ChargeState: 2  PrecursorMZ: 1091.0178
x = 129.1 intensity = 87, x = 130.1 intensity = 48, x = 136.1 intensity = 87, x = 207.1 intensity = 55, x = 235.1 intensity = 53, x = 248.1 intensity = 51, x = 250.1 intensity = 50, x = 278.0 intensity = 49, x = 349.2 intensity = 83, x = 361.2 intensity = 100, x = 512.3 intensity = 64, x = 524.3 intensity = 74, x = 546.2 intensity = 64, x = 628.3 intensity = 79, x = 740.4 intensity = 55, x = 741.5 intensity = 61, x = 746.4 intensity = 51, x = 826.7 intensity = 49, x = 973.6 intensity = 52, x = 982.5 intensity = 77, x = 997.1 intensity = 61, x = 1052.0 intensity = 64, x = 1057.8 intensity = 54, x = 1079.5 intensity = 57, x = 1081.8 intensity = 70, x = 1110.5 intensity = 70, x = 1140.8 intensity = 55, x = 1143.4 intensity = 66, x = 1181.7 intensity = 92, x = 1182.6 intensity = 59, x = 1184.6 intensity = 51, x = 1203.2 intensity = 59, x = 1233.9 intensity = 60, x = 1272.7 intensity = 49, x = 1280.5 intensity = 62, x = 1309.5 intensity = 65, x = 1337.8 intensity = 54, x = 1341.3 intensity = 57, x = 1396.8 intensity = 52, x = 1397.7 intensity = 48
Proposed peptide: SFNYTGDSQAQELCLYLTK (0.99)
Modifications: none; Formula: C96H145N23O33S; Mass error: +5.3 ppm; Intensity explained: 47%; Bond coverage: 11 of 18; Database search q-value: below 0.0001; Protein: Gamma-tubulin complex component 2 (Tubgcp2, Q921G8); Protein positions: 363-381; Order not shown by the fragments: S1-F2, T5-D7, S8-Q9, E12-L13, C14-L15, T18-K19
Explained peaks: 361.2 = y3, 1181.7 = y10, 129.1 = y1-18, 136.1 = Imm-Y, 349.2 = b3, 982.5 = y8, 524.3 = y4, 1110.5 = y9, 1081.8 = parent-18(2+), 512.3 = b4, 1182.6 = y10 isotope, 207.1 = a2, 740.4 = y6, 235.1 = b2, 1396.8 = y12, 248.1 = y2, 1397.7 = y12 isotope

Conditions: The specimen is from Mus musculus. The sample: strain: TX1072 female embryonic stem cell line or derived clone; material: embryonic stem cell nuclear extract; extract: anti-FLAG immunoprecipitation, on-bead digest. enzyme=trypsin. Setup: Orbitrap Fusion, HCD. MS2 resolution: low (0.5 m/z tolerance).